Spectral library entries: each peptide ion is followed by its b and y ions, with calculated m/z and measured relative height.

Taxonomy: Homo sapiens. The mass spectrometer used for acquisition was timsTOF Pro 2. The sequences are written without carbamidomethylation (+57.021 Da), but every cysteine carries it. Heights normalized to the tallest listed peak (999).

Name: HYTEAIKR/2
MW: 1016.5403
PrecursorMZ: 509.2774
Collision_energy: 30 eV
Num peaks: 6
301.130 908 b2
487.335 488 y4
602.257 500 b5
616.378 397 y5
717.425 999 y6
880.489 579 y7

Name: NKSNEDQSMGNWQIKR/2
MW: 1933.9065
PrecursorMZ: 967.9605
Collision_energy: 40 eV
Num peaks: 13
303.214 680 y2
330.177 999 b3
416.298 507 y3
544.357 145 y4
573.263 376 b5
688.290 145 b6
730.436 145 y5
816.348 521 b7
1119.573 622 y9
1205.485 145 b11
1247.631 159 y10
1362.658 348 y11
1692.776 159 y14

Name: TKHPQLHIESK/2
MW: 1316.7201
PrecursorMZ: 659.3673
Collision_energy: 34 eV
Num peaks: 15
230.150 390 b2
234.145 219 y2
363.187 406 y3
367.209 999 b3
476.271 503 y4
592.320 171 b5
613.330 398 y5
705.404 260 b6
726.414 382 y6
842.463 918 b7
854.473 179 y7
951.526 544 y8
955.547 341 b8
1084.590 162 b9
1088.585 300 y9

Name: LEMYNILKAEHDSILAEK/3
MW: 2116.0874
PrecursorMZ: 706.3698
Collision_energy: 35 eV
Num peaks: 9
347.193 887 y3
374.174 250 b3
456.743 999 y8²⁺
460.277 262 y4
573.361 475 y5
660.393 575 y6
733.914 787 y13²⁺
912.479 475 y8
1002.509 575 y17²⁺

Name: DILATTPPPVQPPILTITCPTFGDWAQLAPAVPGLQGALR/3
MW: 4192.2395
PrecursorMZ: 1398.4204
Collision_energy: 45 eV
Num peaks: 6
615.335 135 b6
714.426 567 y7
811.478 729 y8
1078.637 999 y11
1133.620 661 b11
1530.821 364 y29²⁺

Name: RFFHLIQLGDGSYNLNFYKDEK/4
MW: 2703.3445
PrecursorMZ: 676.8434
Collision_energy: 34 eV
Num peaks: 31
276.155 108 y2
294.656 960 b4²⁺
351.198 696 b5²⁺
391.182 607 y3
407.740 754 b6²⁺
415.208 676 y6²⁺
451.245 509 b3
471.769 950 b7²⁺
472.230 225 y7²⁺
519.277 529 y4
528.311 441 b8²⁺
588.304 617 b4
614.335 568 b10²⁺
642.846 519 b11²⁺
667.325 930 y10²⁺
682.341 999 y5
686.362 323 b12²⁺
701.388 529 b5
710.841 490 y11²⁺
739.352 108 y12²⁺
814.472 382 b6
824.915 372 b14²⁺
829.409 98 y6
942.531 470 b7
943.452 500 y7
945.947 725 y16²⁺
1002.489 362 y17²⁺
1056.536 411 y8
1170.579 215 y9
1227.663 245 b10
1333.642 196 y10

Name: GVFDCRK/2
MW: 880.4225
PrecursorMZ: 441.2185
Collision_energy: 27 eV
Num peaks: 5
419.193 383 b4
463.245 606 y3
578.271 521 y4
579.223 393 b5
725.340 999 y5

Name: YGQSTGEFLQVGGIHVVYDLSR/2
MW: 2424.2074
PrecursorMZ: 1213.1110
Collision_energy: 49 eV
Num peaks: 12
262.151 647 y2
349.151 295 b3
436.183 141 b4
653.325 563 y5
752.394 436 y6
851.462 703 y7
983.447 450 b9
988.521 183 y8
1158.627 408 y10
1215.648 197 y11
1314.716 999 y12
1442.775 492 y13

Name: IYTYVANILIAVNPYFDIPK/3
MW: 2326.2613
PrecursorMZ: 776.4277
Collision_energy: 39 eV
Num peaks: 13
357.250 328 y3
378.202 685 b3
472.277 328 y4
497.256 657 y8²⁺
619.345 143 y5
638.850 157 y11²⁺
640.334 171 b5
711.371 999 b6
825.414 171 b7
879.461 557 y7
1051.582 143 b9
1163.609 157 y10
1276.694 471 y11

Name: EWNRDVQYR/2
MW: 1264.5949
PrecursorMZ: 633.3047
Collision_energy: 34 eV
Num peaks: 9
316.129 999 b2
430.172 358 b3
466.241 825 y3
565.309 489 y4
586.273 261 b4
680.336 717 y5
701.300 304 b5
928.427 489 b7
950.480 130 y7

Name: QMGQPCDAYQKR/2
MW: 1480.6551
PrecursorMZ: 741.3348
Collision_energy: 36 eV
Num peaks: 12
260.106 314 b2
317.128 790 b3
431.272 709 y3
445.186 883 b4
594.336 256 y4
665.373 813 y5
780.400 639 y6
817.297 360 b7
940.431 116 y7
1037.483 999 y8
1165.542 372 y9
1222.563 813 y10